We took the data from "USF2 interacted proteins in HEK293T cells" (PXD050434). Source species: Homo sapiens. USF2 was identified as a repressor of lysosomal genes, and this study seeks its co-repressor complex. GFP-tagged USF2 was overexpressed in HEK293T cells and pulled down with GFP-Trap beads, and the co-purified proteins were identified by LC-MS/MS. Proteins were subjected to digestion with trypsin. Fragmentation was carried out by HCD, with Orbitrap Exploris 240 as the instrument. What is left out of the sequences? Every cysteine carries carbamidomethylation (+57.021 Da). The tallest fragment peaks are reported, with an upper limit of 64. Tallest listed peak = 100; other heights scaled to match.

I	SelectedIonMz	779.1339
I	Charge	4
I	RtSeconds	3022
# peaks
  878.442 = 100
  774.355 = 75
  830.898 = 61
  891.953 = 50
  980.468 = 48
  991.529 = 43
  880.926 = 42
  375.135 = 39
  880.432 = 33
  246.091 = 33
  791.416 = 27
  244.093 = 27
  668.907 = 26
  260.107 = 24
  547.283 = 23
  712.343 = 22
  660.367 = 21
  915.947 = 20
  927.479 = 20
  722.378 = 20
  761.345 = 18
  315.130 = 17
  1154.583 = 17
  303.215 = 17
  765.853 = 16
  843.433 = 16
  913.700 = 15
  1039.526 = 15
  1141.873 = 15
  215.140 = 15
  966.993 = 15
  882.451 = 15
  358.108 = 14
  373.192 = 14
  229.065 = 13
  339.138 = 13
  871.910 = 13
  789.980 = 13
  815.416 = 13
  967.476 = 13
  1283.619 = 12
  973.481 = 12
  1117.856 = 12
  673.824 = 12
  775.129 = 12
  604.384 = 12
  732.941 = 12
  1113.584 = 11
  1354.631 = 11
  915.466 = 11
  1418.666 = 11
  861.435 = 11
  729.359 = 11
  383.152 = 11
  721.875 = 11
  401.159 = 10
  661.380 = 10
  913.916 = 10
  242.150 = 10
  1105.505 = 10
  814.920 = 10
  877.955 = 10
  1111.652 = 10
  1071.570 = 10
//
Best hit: SNHAEAAQCLVHSAALVAEYLSMLEDRK, probability 0.90
Modifications: only the fixed ones
Calculated mass: 3112.5070 Da
Mass error: -0.2 ppm
Share of listed intensity explained: 47%
Backbone bonds with an ion: 13 of 27
Protein match: Dedicator of cytokinesis protein 7 (DOCK7, Q96N67)
Organism: Homo sapiens
Measured neutral mass: 3112.506 Da
Order taken from the database: S1-H3, A4-V11, H12-A15, E25-D26, R27-K28
Marked peaks: 303.215 (y2), 547.283 (y4), 660.367 (y5), 791.416 (y6), 878.442 (y7), 991.529 (y8), 1154.583 (y9), 1283.619 (y10), 966.993 (y17++), 339.138 (b3), 774.355 (b15++), 830.898 (b16++), 880.432 (b17++), 915.947 (b18++), 980.468 (b19++), 765.853 (b15-NH3++), 871.910 (b17-NH3++), 373.192 (int. CLV), 880.926 (b17++ M+1)